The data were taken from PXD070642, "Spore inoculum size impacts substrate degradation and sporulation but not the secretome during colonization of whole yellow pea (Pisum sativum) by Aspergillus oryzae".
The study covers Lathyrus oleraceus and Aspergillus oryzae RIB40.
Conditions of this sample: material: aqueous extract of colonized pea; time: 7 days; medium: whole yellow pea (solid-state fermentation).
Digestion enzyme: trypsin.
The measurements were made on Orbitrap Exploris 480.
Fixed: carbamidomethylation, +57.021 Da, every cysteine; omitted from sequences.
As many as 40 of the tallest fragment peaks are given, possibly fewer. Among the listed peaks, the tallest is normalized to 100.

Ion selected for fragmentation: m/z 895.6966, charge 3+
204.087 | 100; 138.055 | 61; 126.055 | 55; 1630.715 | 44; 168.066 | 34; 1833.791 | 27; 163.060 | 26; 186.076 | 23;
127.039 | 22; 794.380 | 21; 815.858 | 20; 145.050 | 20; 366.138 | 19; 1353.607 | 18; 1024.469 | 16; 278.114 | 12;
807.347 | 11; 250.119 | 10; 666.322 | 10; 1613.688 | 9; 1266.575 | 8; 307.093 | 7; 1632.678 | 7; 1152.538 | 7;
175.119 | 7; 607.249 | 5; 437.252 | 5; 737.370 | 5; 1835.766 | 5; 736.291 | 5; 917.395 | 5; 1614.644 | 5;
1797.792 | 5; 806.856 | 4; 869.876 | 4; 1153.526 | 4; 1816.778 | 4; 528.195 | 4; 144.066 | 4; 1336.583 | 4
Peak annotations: y1 175.12; y3 437.25; y5 666.32; y7 794.38; y9 1024.47; y10 1152.54; y11 1266.58; y12 1353.61; b2 278.11; b5 607.25; b6 736.29; y12-NH3 1336.58; a2 250.12; oxonium HexNAc fragment 138.06; oxonium HexNAc fragment 144.07; oxonium HexNAc-2H2O 168.07; oxonium HexNAc-H2O 186.08; oxonium HexNAc 204.09; oxonium HexHexNAc 366.14; oxonium Hex2HexNAc 528.20; Y0^2 815.86; Y1^2 917.40; Y0 1630.72; Y1 1833.79
Proposed peptide: N[Glycan:HexNAc2Hex4]YSNQETGANDYVR (90%)
Explained intensity: 71%
Bond coverage: 9 of 13
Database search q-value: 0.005
Protein's organism: Aspergillus oryzae
Measured neutral mass: 2684.068 Da
Residues the ladder does not order: N1-Y2, G8-A9, N10-D11, Y12-V13